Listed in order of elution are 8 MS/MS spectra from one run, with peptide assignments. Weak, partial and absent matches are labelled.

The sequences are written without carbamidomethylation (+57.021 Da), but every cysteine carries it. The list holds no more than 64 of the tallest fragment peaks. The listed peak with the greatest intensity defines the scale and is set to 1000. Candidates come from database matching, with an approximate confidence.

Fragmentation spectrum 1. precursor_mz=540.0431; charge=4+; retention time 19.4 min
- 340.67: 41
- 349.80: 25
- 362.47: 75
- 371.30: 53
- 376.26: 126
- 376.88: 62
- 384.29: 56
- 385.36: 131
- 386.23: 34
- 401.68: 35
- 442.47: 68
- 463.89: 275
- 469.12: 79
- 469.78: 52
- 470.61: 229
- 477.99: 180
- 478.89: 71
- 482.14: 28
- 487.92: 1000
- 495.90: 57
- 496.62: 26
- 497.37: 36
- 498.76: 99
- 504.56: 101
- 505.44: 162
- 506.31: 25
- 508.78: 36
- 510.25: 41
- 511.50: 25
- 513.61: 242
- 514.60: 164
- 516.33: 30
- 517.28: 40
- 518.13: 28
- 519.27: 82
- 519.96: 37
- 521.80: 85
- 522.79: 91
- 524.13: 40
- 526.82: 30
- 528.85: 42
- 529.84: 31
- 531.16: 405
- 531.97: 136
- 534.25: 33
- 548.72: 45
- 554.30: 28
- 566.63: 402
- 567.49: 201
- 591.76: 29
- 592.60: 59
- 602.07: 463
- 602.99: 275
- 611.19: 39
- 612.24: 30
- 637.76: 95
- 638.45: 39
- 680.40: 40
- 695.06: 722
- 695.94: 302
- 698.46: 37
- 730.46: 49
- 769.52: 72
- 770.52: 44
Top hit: KAAILNSANAAAAN(deam)TTAKPETK (0.75); else anything else (0.25)
Precursor neutral mass: 2156.143 Da
Peaks accounted for:
- 340.67: 41 "?"
- 349.80: 25 "?"
- 362.47: 75 "?"
- 371.30: 53 "?"
- 376.26: 126 "?"
- 376.88: 62 "?"
- 384.29: 56 "b(4)"
- 385.36: 131 "b(8)^2+"
- 386.23: 34 "?"
- 401.68: 35 "?"
- 442.47: 68 "?"
- 463.89: 275 "y(14)^3+"
- 469.12: 79 "?"
- 469.78: 52 "?"
- 470.61: 229 "?"
- 477.99: 180 "b(10)^2+"
- 478.89: 71 "?"
- 482.14: 28 "?"
- 487.92: 1000 "?"
- 495.90: 57 "?"
- 496.62: 26 "?"
- 497.37: 36 "b(5)"
- 498.76: 99 "?"
- 504.56: 101 "?"
- 505.44: 162 "?"
- 506.31: 25 "?"
- 508.78: 36 "?"
- 510.25: 41 "?"
- 511.50: 25 "?"
- 513.61: 242 "b(11)^2+"
- 514.60: 164 "?"
- 516.33: 30 "?"
- 517.28: 40 "?"
- 518.13: 28 "?"
- 519.27: 82 "?"
- 519.96: 37 "?"
- 521.80: 85 "?"
- 522.79: 91 "?"
- 524.13: 40 "?"
- 526.82: 30 "?"
- 528.85: 42 "?"
- 529.84: 31 "?"
- 531.16: 405 "?"
- 531.97: 136 "?"
- 534.25: 33 "?"
- 548.72: 45 "?"
- 554.30: 28 "?"
- 566.63: 402 "y(11)^2+"
- 567.49: 201 "?"
- 591.76: 29 "?"
- 592.60: 59 "?"
- 602.07: 463 "y(12)^2+ or y(5)"
- 602.99: 275 "?"
- 611.19: 39 "?"
- 612.24: 30 "?"
- 637.76: 95 "y(13)^2+ or b(20)^3+"
- 638.45: 39 "?"
- 680.40: 40 "?"
- 695.06: 722 "y(14)^2+"
- 695.94: 302 "?"
- 698.46: 37 "b(7)"
- 730.46: 49 "?"
- 769.52: 72 "?"
- 770.52: 44 "?"

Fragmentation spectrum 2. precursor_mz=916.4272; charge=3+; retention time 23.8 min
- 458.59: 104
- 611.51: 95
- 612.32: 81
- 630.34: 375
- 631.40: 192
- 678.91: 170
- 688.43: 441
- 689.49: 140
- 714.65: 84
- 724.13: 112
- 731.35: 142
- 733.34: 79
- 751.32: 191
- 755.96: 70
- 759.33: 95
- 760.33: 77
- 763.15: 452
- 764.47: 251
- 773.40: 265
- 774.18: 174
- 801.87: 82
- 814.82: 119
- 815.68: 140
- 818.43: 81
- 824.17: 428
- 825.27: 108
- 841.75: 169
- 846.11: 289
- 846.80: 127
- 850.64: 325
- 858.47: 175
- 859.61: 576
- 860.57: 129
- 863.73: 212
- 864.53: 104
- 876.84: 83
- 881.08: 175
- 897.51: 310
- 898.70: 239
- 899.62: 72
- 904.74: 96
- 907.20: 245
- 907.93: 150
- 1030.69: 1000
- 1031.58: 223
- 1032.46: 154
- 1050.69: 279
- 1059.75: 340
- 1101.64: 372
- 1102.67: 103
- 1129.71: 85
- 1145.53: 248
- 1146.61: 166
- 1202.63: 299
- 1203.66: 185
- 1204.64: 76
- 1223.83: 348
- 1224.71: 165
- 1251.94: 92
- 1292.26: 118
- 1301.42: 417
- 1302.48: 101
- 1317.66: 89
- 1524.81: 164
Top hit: KN(deam)NTTQPGDTAGMEVTADPSTPEGTVK (0.40); else KNN(deam)TTQPGDTAGMEVTADPSTPEGTVK (0.40); else KNNTTQ(deam)PGDTAGMEVTADPSTPEGTVK (0.20)
The fragments leave the site open.
Precursor neutral mass: 2746.260 Da
Peaks accounted for, assuming the first:
- 458.59: 104 "y(9)^2+"
- 611.51: 95 "?"
- 612.32: 81 "?"
- 630.34: 375 "y(6)"
- 631.40: 192 "y(6) isotope"
- 678.91: 170 "?"
- 688.43: 441 "b(6)"
- 689.49: 140 "b(6) isotope"
- 714.65: 84 "?"
- 724.13: 112 "b(14)^2+"
- 731.35: 142 "y(7)"
- 733.34: 79 "?"
- 751.32: 191 "?"
- 755.96: 70 "?"
- 759.33: 95 "?"
- 760.33: 77 "?"
- 763.15: 452 "?"
- 764.47: 251 "b(15)-H2O^2+"
- 773.40: 265 "b(15)^2+"
- 774.18: 174 "?"
- 801.87: 82 "?"
- 814.82: 119 "?"
- 815.68: 140 "?"
- 818.43: 81 "y(8)"
- 824.17: 428 "b(16)^2+"
- 825.27: 108 "?"
- 841.75: 169 "?"
- 846.11: 289 "?"
- 846.80: 127 "?"
- 850.64: 325 "b(17)-H2O^2+"
- 858.47: 175 "?"
- 859.61: 576 "b(17)^2+"
- 860.57: 129 "?"
- 863.73: 212 "?"
- 864.53: 104 "?"
- 876.84: 83 "?"
- 881.08: 175 "?"
- 897.51: 310 "y(9)-H2O"
- 898.70: 239 "?"
- 899.62: 72 "?"
- 904.74: 96 "?"
- 907.20: 245 "?"
- 907.93: 150 "b(18)-H2O^2+"
- 1030.69: 1000 "y(10) or y(21)^2+"
- 1031.58: 223 "?"
- 1032.46: 154 "?"
- 1050.69: 279 "b(21)-H2O^2+"
- 1059.75: 340 "b(21)^2+"
- 1101.64: 372 "y(11)"
- 1102.67: 103 "y(11) isotope"
- 1129.71: 85 "b(11)"
- 1145.53: 248 "y(23)^2+"
- 1146.61: 166 "?"
- 1202.63: 299 "y(12)"
- 1203.66: 185 "y(12) isotope"
- 1204.64: 76 "?"
- 1223.83: 348 "?"
- 1224.71: 165 "?"
- 1251.94: 92 "b(25)^2+"
- 1292.26: 118 "b(26)-H2O^2+"
- 1301.42: 417 "b(26)^2+"
- 1302.48: 101 "?"
- 1317.66: 89 "b(13)"
- 1524.81: 164 "?"

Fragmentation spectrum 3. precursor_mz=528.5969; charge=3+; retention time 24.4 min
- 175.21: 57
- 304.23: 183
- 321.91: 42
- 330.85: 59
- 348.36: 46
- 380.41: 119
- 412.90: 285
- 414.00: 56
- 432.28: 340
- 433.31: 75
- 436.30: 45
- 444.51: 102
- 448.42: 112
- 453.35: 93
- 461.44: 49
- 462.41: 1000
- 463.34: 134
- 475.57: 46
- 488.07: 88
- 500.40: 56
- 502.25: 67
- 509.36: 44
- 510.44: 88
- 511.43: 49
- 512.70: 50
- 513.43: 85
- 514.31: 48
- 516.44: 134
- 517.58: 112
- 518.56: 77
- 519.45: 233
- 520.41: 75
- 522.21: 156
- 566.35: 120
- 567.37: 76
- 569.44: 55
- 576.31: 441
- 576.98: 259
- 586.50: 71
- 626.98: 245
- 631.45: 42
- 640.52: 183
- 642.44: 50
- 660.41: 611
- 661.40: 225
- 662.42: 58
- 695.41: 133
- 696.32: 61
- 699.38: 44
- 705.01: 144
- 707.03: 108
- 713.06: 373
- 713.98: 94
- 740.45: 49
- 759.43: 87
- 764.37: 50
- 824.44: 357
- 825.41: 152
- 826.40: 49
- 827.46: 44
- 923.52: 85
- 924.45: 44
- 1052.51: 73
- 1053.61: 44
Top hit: HESVIEEVEVQER via the M+1 peak (0.99)
PTMs: none; Precursor neutral mass: 1582.769 Da (M+1 peak)
Peaks accounted for:
- 175.21: 57 "y(1)"
- 304.23: 183 "y(2)"
- 321.91: 42 "?"
- 330.85: 59 "y(5)^2+"
- 348.36: 46 "b(6)^2+"
- 380.41: 119 "y(6)^2+"
- 412.90: 285 "b(7)^2+"
- 414.00: 56 "?"
- 432.28: 340 "y(3)"
- 433.31: 75 "y(3) isotope"
- 436.30: 45 "?"
- 444.51: 102 "?"
- 448.42: 112 "?"
- 453.35: 93 "b(4) or b(8)-H2O^2+"
- 461.44: 49 "?"
- 462.41: 1000 "b(8)^2+"
- 463.34: 134 "?"
- 475.57: 46 "?"
- 488.07: 88 "?"
- 500.40: 56 "?"
- 502.25: 67 "?"
- 509.36: 44 "y(8)^2+"
- 510.44: 88 "?"
- 511.43: 49 "?"
- 512.70: 50 "?"
- 513.43: 85 "?"
- 514.31: 48 "?"
- 516.44: 134 "?"
- 517.58: 112 "?"
- 518.56: 77 "?"
- 519.45: 233 "?"
- 520.41: 75 "?"
- 522.21: 156 "?"
- 566.35: 120 "b(5)"
- 567.37: 76 "?"
- 569.44: 55 "?"
- 576.31: 441 "b(10)^2+"
- 576.98: 259 "?"
- 586.50: 71 "?"
- 626.98: 245 "?"
- 631.45: 42 "b(11)-H2O^2+"
- 640.52: 183 "b(11)^2+"
- 642.44: 50 "y(5)-H2O"
- 660.41: 611 "y(5)"
- 661.40: 225 "y(5) isotope"
- 662.42: 58 "?"
- 695.41: 133 "b(6)"
- 696.32: 61 "b(6) isotope"
- 699.38: 44 "?"
- 705.01: 144 "b(12)^2+"
- 707.03: 108 "?"
- 713.06: 373 "?"
- 713.98: 94 "?"
- 740.45: 49 "?"
- 759.43: 87 "y(6)"
- 764.37: 50 "?"
- 824.44: 357 "b(7)"
- 825.41: 152 "b(7) isotope"
- 826.40: 49 "?"
- 827.46: 44 "?"
- 923.52: 85 "b(8)"
- 924.45: 44 "b(8) isotope"
- 1052.51: 73 "b(9)"
- 1053.61: 44 "b(9) isotope"

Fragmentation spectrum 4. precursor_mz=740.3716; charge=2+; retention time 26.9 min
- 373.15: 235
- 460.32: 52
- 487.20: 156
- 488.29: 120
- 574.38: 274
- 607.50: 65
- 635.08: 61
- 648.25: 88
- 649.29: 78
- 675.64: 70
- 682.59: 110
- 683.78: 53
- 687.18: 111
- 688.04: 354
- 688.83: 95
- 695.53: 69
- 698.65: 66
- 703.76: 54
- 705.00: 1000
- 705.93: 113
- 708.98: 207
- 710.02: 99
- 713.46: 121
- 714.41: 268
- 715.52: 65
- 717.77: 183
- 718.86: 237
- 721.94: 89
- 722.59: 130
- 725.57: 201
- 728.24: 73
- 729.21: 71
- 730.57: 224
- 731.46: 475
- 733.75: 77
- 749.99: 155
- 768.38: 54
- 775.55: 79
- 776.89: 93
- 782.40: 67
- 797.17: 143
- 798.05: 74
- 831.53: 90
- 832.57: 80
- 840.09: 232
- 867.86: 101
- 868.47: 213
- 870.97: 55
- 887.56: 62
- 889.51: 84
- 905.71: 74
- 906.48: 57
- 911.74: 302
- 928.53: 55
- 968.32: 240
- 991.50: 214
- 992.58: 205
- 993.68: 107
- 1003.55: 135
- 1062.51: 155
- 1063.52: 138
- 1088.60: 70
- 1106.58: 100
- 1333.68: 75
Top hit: GVFLACGSISNPEK via the M+1 peak (0.99)
PTMs: only the fixed ones; From protein: Probable cell division protein WhiA (whiA, A0AAC9QVG5); Species: Eubacterium limosum; Precursor neutral mass: 1478.729 Da (M+1 peak)
Peaks accounted for:
- 373.15: 235 "y(3)"
- 460.32: 52 "a(5)"
- 487.20: 156 "y(4)"
- 488.29: 120 "?"
- 574.38: 274 "y(5)"
- 607.50: 65 "?"
- 635.08: 61 "?"
- 648.25: 88 "b(6)"
- 649.29: 78 "?"
- 675.64: 70 "?"
- 682.59: 110 "?"
- 683.78: 53 "?"
- 687.18: 111 "y(6) or b(7)-H2O"
- 688.04: 354 "?"
- 688.83: 95 "?"
- 695.53: 69 "?"
- 698.65: 66 "?"
- 703.76: 54 "?"
- 705.00: 1000 "?"
- 705.93: 113 "?"
- 708.98: 207 "?"
- 710.02: 99 "?"
- 713.46: 121 "?"
- 714.41: 268 "?"
- 715.52: 65 "?"
- 717.77: 183 "?"
- 718.86: 237 "?"
- 721.94: 89 "?"
- 722.59: 130 "?"
- 725.57: 201 "?"
- 728.24: 73 "?"
- 729.21: 71 "?"
- 730.57: 224 "?"
- 731.46: 475 "?"
- 733.75: 77 "?"
- 749.99: 155 "?"
- 768.38: 54 "?"
- 775.55: 79 "?"
- 776.89: 93 "?"
- 782.40: 67 "?"
- 797.17: 143 "?"
- 798.05: 74 "?"
- 831.53: 90 "y(8)"
- 832.57: 80 "?"
- 840.09: 232 "?"
- 867.86: 101 "?"
- 868.47: 213 "?"
- 870.97: 55 "?"
- 887.56: 62 "b(9)-H2O"
- 889.51: 84 "?"
- 905.71: 74 "b(9)"
- 906.48: 57 "?"
- 911.74: 302 "?"
- 928.53: 55 "?"
- 968.32: 240 "?"
- 991.50: 214 "y(9)"
- 992.58: 205 "?"
- 993.68: 107 "?"
- 1003.55: 135 "?"
- 1062.51: 155 "y(10)"
- 1063.52: 138 "?"
- 1088.60: 70 "b(11)-H2O"
- 1106.58: 100 "b(11)"
- 1333.68: 75 "?"

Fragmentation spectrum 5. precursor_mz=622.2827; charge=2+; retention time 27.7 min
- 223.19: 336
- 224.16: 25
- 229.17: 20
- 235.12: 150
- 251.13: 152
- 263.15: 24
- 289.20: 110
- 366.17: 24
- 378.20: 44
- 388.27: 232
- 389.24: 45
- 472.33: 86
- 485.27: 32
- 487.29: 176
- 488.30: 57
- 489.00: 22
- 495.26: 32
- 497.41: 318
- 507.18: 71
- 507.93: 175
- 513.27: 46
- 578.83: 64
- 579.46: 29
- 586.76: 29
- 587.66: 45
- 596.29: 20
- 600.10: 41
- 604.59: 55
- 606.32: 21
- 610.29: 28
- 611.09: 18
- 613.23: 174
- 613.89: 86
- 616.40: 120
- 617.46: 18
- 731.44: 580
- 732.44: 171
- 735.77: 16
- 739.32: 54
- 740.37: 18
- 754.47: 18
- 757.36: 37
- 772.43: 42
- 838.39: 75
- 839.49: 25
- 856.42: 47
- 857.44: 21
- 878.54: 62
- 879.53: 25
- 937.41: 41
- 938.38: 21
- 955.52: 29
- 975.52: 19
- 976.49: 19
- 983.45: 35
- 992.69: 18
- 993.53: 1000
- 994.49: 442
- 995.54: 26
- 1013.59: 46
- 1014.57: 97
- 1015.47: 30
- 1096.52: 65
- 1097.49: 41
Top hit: SYN(deam)FDEVVNR (0.99)
PTMs: deamidation on N3; Mass error: -0.7 ppm; From protein: cysteine-S-conjugate beta-lyase (B2M23_08260, A0AAC9W309); Species: Eubacterium limosum; Precursor neutral mass: 1242.551 Da
Peaks accounted for:
- 223.19: 336 "a(2)"
- 224.16: 25 "?"
- 229.17: 20 "?"
- 235.12: 150 "?"
- 251.13: 152 "b(2)"
- 263.15: 24 "?"
- 289.20: 110 "y(2)"
- 366.17: 24 "b(3)"
- 378.20: 44 "?"
- 388.27: 232 "y(3)"
- 389.24: 45 "y(3) isotope"
- 472.33: 86 "?"
- 485.27: 32 "a(4)"
- 487.29: 176 "y(4)"
- 488.30: 57 "y(4) isotope"
- 489.00: 22 "?"
- 495.26: 32 "b(4)-H2O"
- 497.41: 318 "y(8)^2+"
- 507.18: 71 "?"
- 507.93: 175 "?"
- 513.27: 46 "b(4)"
- 578.83: 64 "y(9)^2+"
- 579.46: 29 "?"
- 586.76: 29 "?"
- 587.66: 45 "?"
- 596.29: 20 "?"
- 600.10: 41 "?"
- 604.59: 55 "?"
- 606.32: 21 "?"
- 610.29: 28 "b(5)-H2O"
- 611.09: 18 "?"
- 613.23: 174 "prec-H2O^2+"
- 613.89: 86 "?"
- 616.40: 120 "y(5)"
- 617.46: 18 "y(5) isotope"
- 731.44: 580 "y(6)"
- 732.44: 171 "y(6) isotope"
- 735.77: 16 "?"
- 739.32: 54 "b(6)-H2O"
- 740.37: 18 "?"
- 754.47: 18 "?"
- 757.36: 37 "b(6)"
- 772.43: 42 "?"
- 838.39: 75 "b(7)-H2O"
- 839.49: 25 "?"
- 856.42: 47 "b(7)"
- 857.44: 21 "b(7) isotope"
- 878.54: 62 "y(7)"
- 879.53: 25 "y(7) isotope"
- 937.41: 41 "b(8)-H2O"
- 938.38: 21 "?"
- 955.52: 29 "b(8)"
- 975.52: 19 "y(8)-H2O"
- 976.49: 19 "?"
- 983.45: 35 "?"
- 992.69: 18 "?"
- 993.53: 1000 "y(8)"
- 994.49: 442 "y(8) isotope"
- 995.54: 26 "?"
- 1013.59: 46 "?"
- 1014.57: 97 "?"
- 1015.47: 30 "?"
- 1096.52: 65 "?"
- 1097.49: 41 "?"

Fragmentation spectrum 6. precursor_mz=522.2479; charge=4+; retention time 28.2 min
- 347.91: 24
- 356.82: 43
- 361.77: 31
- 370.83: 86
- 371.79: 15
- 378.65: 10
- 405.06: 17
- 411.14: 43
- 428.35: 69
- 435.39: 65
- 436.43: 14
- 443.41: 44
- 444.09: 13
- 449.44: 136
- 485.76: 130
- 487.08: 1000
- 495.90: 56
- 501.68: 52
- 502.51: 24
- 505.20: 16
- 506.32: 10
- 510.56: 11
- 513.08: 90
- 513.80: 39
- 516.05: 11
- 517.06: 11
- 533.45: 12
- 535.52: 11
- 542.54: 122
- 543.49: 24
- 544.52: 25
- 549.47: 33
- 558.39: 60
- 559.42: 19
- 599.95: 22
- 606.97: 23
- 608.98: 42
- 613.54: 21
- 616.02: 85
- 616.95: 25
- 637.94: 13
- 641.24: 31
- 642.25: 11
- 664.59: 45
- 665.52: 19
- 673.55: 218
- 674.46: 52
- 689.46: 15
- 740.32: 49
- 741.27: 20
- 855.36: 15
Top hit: MHAEDGVDFLTLHCGINR via the M+1 peak (0.99)
PTMs: only the fixed ones; Precursor neutral mass: 2084.962 Da (M+1 peak)
Peaks accounted for:
- 347.91: 24 "?"
- 356.82: 43 "?"
- 361.77: 31 "?"
- 370.83: 86 "b(7)^2+"
- 371.79: 15 "?"
- 378.65: 10 "?"
- 405.06: 17 "?"
- 411.14: 43 "?"
- 428.35: 69 "?"
- 435.39: 65 "?"
- 436.43: 14 "?"
- 443.41: 44 "?"
- 444.09: 13 "?"
- 449.44: 136 "y(11)^3+"
- 485.76: 130 "y(8)^2+"
- 487.08: 1000 "?"
- 495.90: 56 "?"
- 501.68: 52 "?"
- 502.51: 24 "?"
- 505.20: 16 "?"
- 506.32: 10 "?"
- 510.56: 11 "?"
- 513.08: 90 "?"
- 513.80: 39 "?"
- 516.05: 11 "?"
- 517.06: 11 "?"
- 533.45: 12 "?"
- 535.52: 11 "?"
- 542.54: 122 "y(9)^2+"
- 543.49: 24 "?"
- 544.52: 25 "?"
- 549.47: 33 "?"
- 558.39: 60 "b(10)^2+"
- 559.42: 19 "?"
- 599.95: 22 "?"
- 606.97: 23 "?"
- 608.98: 42 "b(11)^2+"
- 613.54: 21 "?"
- 616.02: 85 "y(10)^2+"
- 616.95: 25 "?"
- 637.94: 13 "?"
- 641.24: 31 "b(6)"
- 642.25: 11 "b(6) isotope"
- 664.59: 45 "?"
- 665.52: 19 "?"
- 673.55: 218 "y(11)^2+"
- 674.46: 52 "?"
- 689.46: 15 "?"
- 740.32: 49 "b(7)"
- 741.27: 20 "b(7) isotope"
- 855.36: 15 "?"

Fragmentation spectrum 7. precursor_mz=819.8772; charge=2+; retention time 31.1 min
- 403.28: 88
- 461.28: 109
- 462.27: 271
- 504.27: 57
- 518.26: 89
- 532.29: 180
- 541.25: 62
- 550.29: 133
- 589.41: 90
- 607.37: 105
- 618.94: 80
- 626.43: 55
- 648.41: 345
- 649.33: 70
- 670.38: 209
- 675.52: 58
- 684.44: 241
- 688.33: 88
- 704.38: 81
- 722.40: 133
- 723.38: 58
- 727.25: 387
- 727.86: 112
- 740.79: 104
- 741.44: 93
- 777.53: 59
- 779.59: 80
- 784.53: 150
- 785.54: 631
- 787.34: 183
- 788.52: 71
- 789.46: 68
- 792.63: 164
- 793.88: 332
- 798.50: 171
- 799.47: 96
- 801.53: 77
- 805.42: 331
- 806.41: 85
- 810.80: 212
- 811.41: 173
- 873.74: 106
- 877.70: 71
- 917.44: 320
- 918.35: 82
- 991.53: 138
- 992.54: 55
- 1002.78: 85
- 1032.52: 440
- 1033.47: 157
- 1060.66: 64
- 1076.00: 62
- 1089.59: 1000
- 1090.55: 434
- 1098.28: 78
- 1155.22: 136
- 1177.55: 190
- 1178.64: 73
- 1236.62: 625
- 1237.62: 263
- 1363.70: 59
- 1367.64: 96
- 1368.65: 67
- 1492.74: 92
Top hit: ASIMFGN(deam)TPAGEWEK (0.99)
PTMs: deamidation on N7; Mass error: +0.2 ppm; Precursor neutral mass: 1637.740 Da
Peaks accounted for:
- 403.28: 88 "b(4)"
- 461.28: 109 "?"
- 462.27: 271 "y(3)"
- 504.27: 57 "?"
- 518.26: 89 "?"
- 532.29: 180 "b(5)-H2O"
- 541.25: 62 "?"
- 550.29: 133 "b(5)"
- 589.41: 90 "b(6)-H2O"
- 607.37: 105 "b(6)"
- 618.94: 80 "y(11)^2+"
- 626.43: 55 "?"
- 648.41: 345 "y(5)"
- 649.33: 70 "y(5) isotope"
- 670.38: 209 "?"
- 675.52: 58 "y(12)-H2O^2+"
- 684.44: 241 "y(12)^2+"
- 688.33: 88 "?"
- 704.38: 81 "b(7)-H2O"
- 722.40: 133 "b(7)"
- 723.38: 58 "b(7) isotope"
- 727.25: 387 "?"
- 727.86: 112 "?"
- 740.79: 104 "?"
- 741.44: 93 "?"
- 777.53: 59 "?"
- 779.59: 80 "?"
- 784.53: 150 "y(14)^2+"
- 785.54: 631 "?"
- 787.34: 183 "?"
- 788.52: 71 "?"
- 789.46: 68 "?"
- 792.63: 164 "?"
- 793.88: 332 "?"
- 798.50: 171 "y(7)-H2O"
- 799.47: 96 "y(7)-H2O isotope"
- 801.53: 77 "?"
- 805.42: 331 "b(8)-H2O"
- 806.41: 85 "?"
- 810.80: 212 "prec-H2O^2+"
- 811.41: 173 "?"
- 873.74: 106 "?"
- 877.70: 71 "?"
- 917.44: 320 "y(8)"
- 918.35: 82 "y(8) isotope"
- 991.53: 138 "b(10)"
- 992.54: 55 "b(10) isotope"
- 1002.78: 85 "?"
- 1032.52: 440 "y(9)"
- 1033.47: 157 "y(9) isotope"
- 1060.66: 64 "?"
- 1076.00: 62 "?"
- 1089.59: 1000 "y(10)"
- 1090.55: 434 "y(10) isotope"
- 1098.28: 78 "?"
- 1155.22: 136 "?"
- 1177.55: 190 "b(12)"
- 1178.64: 73 "b(12) isotope"
- 1236.62: 625 "y(11)"
- 1237.62: 263 "y(11) isotope"
- 1363.70: 59 "b(13)"
- 1367.64: 96 "y(12)"
- 1368.65: 67 "y(12) isotope"
- 1492.74: 92 "b(14)"

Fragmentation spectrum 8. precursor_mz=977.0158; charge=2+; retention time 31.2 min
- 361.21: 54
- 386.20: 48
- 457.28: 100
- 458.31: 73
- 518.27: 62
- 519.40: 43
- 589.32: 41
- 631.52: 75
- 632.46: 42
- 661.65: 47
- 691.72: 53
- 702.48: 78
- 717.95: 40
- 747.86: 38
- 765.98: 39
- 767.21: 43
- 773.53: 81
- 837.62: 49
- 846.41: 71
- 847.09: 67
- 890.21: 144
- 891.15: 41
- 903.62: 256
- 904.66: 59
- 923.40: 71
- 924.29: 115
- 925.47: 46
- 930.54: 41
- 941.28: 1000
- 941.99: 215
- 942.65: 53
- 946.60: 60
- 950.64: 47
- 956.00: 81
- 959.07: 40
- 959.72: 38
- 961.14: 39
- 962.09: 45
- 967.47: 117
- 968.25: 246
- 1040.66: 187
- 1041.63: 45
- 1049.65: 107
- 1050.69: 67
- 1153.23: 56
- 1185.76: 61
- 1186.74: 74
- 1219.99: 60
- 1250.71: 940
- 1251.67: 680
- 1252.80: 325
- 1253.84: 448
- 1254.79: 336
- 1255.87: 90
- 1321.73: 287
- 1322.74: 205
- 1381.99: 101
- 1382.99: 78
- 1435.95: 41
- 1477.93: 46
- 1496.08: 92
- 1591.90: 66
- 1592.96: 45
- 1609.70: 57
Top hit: LFEQLAPLHGIQEDVSR via the M+1 peak (0.99)
PTMs: none; Precursor neutral mass: 1952.017 Da (M+1 peak)
Peaks accounted for:
- 361.21: 54 "y(3)"
- 386.20: 48 "?"
- 457.28: 100 "?"
- 458.31: 73 "?"
- 518.27: 62 "b(4)"
- 519.40: 43 "?"
- 589.32: 41 "?"
- 631.52: 75 "b(5)"
- 632.46: 42 "?"
- 661.65: 47 "y(12)^2+"
- 691.72: 53 "?"
- 702.48: 78 "b(6)"
- 717.95: 40 "y(13)^2+"
- 747.86: 38 "?"
- 765.98: 39 "?"
- 767.21: 43 "?"
- 773.53: 81 "?"
- 837.62: 49 "?"
- 846.41: 71 "?"
- 847.09: 67 "?"
- 890.21: 144 "?"
- 891.15: 41 "?"
- 903.62: 256 "y(8)"
- 904.66: 59 "y(8) isotope"
- 923.40: 71 "?"
- 924.29: 115 "?"
- 925.47: 46 "?"
- 930.54: 41 "?"
- 941.28: 1000 "?"
- 941.99: 215 "?"
- 942.65: 53 "?"
- 946.60: 60 "?"
- 950.64: 47 "?"
- 956.00: 81 "?"
- 959.07: 40 "?"
- 959.72: 38 "?"
- 961.14: 39 "?"
- 962.09: 45 "?"
- 967.47: 117 "prec-H2O^2+"
- 968.25: 246 "?"
- 1040.66: 187 "y(9)"
- 1041.63: 45 "y(9) isotope"
- 1049.65: 107 "b(9)"
- 1050.69: 67 "b(9) isotope"
- 1153.23: 56 "?"
- 1185.76: 61 "?"
- 1186.74: 74 "?"
- 1219.99: 60 "?"
- 1250.71: 940 "y(11)"
- 1251.67: 680 "y(11) isotope"
- 1252.80: 325 "?"
- 1253.84: 448 "?"
- 1254.79: 336 "?"
- 1255.87: 90 "?"
- 1321.73: 287 "y(12)"
- 1322.74: 205 "y(12) isotope"
- 1381.99: 101 "?"
- 1382.99: 78 "?"
- 1435.95: 41 "?"
- 1477.93: 46 "?"
- 1496.08: 92 "?"
- 1591.90: 66 "b(14)"
- 1592.96: 45 "b(14) isotope"
- 1609.70: 57 "?"

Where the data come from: Organism of origin: Eubacterium limosum. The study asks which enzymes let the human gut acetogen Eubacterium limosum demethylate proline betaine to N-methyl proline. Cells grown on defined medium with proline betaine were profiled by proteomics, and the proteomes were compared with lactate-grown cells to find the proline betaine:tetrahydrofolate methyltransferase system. Anaerobic cultures harvested at OD600 0.45; cryogrinding, RIPA and urea/thiourea lysis, TCA precipitation, trypsin digestion; 2D LC (high-pH C18, 8 fractions, then low-pH C18) on Orbitrap Fusion with CID/ETD ion-trap MS2. Recorded for this sample: strain: ATCC 8486; material: cells; medium: defined medium with 50 mM proline betaine; treatment: growth substrate proline betaine. Proteolysis was carried out with trypsin. Which instrument? Orbitrap Fusion. Low-resolution MS/MS; allow 0.5 m/z on fragment masses.